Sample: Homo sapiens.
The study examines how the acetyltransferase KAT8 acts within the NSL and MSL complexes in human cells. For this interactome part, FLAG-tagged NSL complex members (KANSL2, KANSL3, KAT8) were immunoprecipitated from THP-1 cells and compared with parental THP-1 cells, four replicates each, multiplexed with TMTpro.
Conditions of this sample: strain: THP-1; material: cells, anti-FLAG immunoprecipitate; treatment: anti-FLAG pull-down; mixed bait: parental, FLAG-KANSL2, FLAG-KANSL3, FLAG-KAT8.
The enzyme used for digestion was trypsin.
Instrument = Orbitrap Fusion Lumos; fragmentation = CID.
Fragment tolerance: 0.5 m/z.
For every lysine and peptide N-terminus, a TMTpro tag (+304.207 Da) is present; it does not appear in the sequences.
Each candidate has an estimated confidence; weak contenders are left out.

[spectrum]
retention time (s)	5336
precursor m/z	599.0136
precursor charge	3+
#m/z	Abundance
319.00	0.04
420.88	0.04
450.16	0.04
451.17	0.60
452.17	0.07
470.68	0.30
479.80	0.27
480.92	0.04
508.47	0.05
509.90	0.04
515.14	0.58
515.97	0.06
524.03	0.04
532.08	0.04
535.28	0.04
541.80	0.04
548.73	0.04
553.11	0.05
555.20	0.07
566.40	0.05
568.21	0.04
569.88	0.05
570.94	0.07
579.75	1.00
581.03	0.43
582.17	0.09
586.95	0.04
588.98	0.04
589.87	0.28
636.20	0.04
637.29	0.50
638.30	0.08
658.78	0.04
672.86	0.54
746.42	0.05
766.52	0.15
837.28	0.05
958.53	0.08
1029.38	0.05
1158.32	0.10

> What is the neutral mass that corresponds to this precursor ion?
1794.019 Da, i.e. (m/z − 1.00728) × 3.

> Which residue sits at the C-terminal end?
Lysine [K].

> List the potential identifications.
INPETVAEWK [very strong]

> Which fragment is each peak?
y1 = 451.17; y2 = 637.29; y3 = 766.52; y4 = 837.28; b2 = 532.08; b6 = 958.53; b6 2+ = 479.80; b7 = 1029.38; b7 2+ = 515.14; b8 = 1158.32; b8 2+ = 579.75; b9 2+ = 672.86; b6-H2O 2+ = 470.68; y1 isotope = 452.17; y2 isotope = 638.30

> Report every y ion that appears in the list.
y1, y2, y3 and y4.